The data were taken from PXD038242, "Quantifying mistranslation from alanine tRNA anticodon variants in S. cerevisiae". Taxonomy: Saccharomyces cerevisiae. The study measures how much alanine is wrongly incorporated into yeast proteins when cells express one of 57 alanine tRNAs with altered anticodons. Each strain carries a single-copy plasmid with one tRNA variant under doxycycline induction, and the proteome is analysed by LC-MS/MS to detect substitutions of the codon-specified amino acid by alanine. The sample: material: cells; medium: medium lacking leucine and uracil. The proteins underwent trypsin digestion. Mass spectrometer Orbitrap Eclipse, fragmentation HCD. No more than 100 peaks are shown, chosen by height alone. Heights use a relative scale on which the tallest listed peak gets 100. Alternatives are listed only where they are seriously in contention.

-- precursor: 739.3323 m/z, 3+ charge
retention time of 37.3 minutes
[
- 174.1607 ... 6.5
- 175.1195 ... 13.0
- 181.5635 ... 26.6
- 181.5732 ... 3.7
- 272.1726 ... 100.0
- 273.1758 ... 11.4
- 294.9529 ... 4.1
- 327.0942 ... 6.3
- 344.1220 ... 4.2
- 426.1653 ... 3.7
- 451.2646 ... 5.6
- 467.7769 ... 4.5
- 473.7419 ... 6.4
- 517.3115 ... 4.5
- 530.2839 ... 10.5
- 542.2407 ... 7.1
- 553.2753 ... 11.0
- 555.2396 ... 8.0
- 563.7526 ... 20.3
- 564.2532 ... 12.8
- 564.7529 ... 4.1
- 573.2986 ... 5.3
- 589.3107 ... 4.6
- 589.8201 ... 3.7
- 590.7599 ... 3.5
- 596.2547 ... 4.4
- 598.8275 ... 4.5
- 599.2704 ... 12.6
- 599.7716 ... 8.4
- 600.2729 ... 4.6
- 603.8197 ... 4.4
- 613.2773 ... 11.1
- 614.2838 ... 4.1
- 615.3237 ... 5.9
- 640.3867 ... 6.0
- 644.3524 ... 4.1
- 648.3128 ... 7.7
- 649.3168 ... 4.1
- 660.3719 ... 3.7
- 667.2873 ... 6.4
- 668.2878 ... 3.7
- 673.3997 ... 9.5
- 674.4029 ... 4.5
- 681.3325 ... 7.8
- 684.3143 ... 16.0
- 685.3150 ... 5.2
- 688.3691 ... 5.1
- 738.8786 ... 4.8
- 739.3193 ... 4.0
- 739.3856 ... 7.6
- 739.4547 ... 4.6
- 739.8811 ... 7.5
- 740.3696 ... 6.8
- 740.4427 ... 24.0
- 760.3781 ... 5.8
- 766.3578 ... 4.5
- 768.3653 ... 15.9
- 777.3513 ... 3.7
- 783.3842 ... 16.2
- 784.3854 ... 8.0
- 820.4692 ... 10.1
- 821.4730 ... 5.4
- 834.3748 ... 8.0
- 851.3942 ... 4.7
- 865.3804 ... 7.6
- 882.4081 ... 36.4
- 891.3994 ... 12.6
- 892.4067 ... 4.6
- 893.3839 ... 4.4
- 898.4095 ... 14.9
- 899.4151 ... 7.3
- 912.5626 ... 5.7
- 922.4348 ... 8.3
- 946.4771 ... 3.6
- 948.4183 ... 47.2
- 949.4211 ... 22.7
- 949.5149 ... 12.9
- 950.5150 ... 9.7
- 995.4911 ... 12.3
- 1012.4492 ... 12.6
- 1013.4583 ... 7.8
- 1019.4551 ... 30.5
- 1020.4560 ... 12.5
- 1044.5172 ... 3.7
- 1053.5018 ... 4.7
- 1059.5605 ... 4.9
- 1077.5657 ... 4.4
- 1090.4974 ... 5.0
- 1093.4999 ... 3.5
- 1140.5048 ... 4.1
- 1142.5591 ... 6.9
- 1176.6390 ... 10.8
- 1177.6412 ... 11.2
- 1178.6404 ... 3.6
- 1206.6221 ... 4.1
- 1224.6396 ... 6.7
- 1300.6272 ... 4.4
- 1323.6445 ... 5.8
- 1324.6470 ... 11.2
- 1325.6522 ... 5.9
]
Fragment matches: 272.1726 = y2; 948.4183 = y9; 1019.4551 = y10; 949.4211 = y9+i; 783.3842 = b9; 684.3143 = b8; 898.4095 = b10; 175.1195 = y1; 891.3994 = y8; 1012.4492 = b11; 1020.4560 = y10+i; 273.1758 = y2+i; 613.2773 = b7; 784.3854 = b9+i; 834.3748 = y7; 1013.4583 = b11+i; 648.3128 = y5; 899.4151 = b10+i; 542.2407 = b6; 667.2873 = b8-NH3; 685.3150 = b8+i; 1090.4974 = y11; 892.4067 = y8+i; 766.3578 = b9-NH3; 596.2547 = b7-NH3; 344.1220 = internal DNN; 649.3168 = y5+i; 614.2838 = b7+i; 777.3513 = y6; 668.2878 = b8-NH3+i
Hits:
1. APMGANAAVDNNAAGGGEFNDPR	98%
Modified residues: none
Elemental formula: C90H138N30O34S
Precursor mass error: +1.7 ppm
Intensity explained: 44%
Source protein: Coupling of ubiquitin conjugation to ER degradation protein 1 (CUE1, P38428)
Species: Saccharomyces cerevisiae
Precursor neutral mass: 2214.975 Da
Residues the ladder does not order: A1-N6, F19-D21